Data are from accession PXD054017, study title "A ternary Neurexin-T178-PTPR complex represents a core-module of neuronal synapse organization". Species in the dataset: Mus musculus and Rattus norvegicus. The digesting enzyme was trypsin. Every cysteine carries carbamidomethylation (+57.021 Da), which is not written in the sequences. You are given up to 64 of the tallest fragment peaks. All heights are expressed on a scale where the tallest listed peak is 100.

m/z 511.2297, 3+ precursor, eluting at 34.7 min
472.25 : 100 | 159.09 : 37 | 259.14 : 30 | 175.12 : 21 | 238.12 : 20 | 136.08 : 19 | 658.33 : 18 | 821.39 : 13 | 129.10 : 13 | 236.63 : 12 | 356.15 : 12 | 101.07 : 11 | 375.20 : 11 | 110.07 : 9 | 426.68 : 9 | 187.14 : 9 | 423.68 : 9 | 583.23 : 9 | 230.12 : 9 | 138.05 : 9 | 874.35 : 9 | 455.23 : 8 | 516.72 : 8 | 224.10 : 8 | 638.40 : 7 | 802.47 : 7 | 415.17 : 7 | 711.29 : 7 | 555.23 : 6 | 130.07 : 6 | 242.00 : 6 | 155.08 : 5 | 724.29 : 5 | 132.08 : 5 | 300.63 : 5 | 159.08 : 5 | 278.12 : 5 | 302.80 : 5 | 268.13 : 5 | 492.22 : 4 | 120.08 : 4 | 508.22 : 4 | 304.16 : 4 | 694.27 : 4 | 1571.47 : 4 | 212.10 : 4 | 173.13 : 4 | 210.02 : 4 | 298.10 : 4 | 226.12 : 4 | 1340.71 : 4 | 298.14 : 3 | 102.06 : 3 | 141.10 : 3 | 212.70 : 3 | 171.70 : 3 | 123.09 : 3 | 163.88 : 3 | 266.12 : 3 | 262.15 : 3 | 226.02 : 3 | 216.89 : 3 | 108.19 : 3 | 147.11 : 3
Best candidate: (+27.99)-EKCHQYWPAER
Assignment confidence: likely
Could also be: EK(+27.99)CHQYWPAER, unlikely
Measured neutral mass: 1530.667 Da
Fragment ions (first sequence):
175.12 y1
304.16 y2
375.20 y3
472.25 y4
236.63 y4^2
658.33 y5
821.39 y6
583.23 b4
711.29 b5
356.15 b5^2
874.35 b6
455.23 y4-17
268.13 b2-18
555.23 a4
266.12 HQ internal
298.10 CH internal
298.14 PAE internal
101.07 immonium Q
102.06 immonium E
110.07 immonium H
136.08 immonium Y
159.09 immonium W